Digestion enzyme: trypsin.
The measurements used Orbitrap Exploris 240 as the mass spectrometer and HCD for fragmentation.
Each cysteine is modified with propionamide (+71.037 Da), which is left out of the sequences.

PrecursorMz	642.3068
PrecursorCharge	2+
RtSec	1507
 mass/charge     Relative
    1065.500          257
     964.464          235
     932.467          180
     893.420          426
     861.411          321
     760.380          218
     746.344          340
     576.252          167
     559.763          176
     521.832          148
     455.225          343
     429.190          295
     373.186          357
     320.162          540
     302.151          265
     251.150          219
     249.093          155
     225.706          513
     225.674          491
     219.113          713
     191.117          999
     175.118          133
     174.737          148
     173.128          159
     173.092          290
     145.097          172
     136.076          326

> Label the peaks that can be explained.
455.225 = y4 | 746.344 = y6 | 893.420 = y7 | 964.464 = y8 | 1065.500 = y9 | 219.113 = b2 | 320.162 = b3 | 559.763 = y10-H2O 2+ | 302.151 = b3-H2O | 373.186 = b4-H2O | 191.117 = a2 | 145.097 = int AT-CO | 173.092 = int AT | 251.150 = int HL | 429.190 = int YQH | 136.076 = imm. Y

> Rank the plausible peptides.
FATAFYQHLAD
Estimated confidence: confident, 99%

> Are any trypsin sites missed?
Zero missed sites.